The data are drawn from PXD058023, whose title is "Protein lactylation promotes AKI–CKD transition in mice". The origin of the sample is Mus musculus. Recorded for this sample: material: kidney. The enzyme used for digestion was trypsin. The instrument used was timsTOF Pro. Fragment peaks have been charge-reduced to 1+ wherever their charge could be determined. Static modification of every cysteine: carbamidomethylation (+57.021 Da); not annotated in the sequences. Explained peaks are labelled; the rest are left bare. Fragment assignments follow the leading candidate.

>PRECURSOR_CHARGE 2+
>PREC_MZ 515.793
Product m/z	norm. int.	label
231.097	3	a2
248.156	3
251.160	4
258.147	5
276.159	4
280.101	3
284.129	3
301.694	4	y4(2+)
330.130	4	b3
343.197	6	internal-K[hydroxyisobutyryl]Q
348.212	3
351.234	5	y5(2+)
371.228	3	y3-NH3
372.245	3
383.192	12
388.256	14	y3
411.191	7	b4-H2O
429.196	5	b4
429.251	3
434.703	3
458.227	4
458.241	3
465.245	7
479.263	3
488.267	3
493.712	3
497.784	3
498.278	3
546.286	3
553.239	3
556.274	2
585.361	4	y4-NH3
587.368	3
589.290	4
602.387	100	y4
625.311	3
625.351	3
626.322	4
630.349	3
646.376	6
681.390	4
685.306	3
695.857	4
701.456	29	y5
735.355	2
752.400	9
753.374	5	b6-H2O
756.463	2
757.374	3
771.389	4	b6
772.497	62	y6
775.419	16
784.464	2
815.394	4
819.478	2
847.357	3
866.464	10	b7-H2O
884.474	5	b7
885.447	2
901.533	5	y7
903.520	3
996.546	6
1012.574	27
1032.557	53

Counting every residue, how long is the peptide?
8 amino acid residues.

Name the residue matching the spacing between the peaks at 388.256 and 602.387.
gap=214.131; residue=lysine (K) with hydroxyisobutyrylation; residue mass=214.132

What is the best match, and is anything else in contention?
EEAVK[hydroxyisobutyryl]QLK
Confidence in the match: fairly high, 90%

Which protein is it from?
Myosin-14 (Myh14, Q6URW6), residues 1662 to 1669.

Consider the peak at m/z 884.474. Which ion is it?
That's b7 at m/z 884.474, in other words the first 7 residues (EEAVKQL), charge 1+.